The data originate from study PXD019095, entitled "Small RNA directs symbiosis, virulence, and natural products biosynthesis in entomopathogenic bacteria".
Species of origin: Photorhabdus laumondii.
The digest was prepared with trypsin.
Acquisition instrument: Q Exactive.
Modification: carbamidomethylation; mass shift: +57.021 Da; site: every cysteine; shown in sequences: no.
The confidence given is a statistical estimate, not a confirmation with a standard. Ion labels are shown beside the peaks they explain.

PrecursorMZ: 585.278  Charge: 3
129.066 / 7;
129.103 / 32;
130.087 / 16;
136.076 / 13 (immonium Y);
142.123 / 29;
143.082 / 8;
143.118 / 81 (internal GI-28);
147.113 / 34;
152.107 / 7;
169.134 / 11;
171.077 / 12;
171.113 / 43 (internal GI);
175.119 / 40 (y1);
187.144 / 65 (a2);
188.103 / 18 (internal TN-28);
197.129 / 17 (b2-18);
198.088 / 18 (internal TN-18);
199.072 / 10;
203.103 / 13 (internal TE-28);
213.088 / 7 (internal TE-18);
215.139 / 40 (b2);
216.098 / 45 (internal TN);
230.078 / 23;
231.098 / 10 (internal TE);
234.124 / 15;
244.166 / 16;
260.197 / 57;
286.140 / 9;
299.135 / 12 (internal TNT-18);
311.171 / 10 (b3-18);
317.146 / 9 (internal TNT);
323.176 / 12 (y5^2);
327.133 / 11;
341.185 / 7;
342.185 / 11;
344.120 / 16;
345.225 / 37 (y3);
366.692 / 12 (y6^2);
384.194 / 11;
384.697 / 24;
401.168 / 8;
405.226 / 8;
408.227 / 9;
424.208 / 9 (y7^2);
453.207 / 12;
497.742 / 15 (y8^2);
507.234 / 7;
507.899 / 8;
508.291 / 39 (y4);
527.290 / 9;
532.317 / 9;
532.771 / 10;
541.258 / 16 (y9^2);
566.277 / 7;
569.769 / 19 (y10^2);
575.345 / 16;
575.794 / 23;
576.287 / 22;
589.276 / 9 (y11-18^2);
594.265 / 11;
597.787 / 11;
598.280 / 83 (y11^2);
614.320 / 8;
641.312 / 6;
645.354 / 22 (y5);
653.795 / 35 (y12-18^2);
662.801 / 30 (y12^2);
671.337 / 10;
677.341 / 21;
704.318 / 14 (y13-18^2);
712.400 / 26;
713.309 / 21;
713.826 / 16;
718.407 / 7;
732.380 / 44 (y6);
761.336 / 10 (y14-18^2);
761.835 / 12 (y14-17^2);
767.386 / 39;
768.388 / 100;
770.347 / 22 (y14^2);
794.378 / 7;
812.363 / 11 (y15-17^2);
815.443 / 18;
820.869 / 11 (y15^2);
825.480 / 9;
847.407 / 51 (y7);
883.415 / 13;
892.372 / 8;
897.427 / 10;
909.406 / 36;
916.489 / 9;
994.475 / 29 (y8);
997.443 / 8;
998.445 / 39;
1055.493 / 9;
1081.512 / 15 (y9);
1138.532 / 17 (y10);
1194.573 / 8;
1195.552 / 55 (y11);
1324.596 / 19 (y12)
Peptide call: ITNTEGGSFN(deam)SHYGIR, 99%
Molecular formula: C75H112N22O27 | Monoisotopic mass: 1752.8067 Da | Share of listed intensity explained: 53% | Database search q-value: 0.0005 | Protein: Metalloprotease PmbA (pmbA, A0A6L9JWN0) | Location: 151-166 | Order not fixed by the main ion series: N3-T4, G14-I15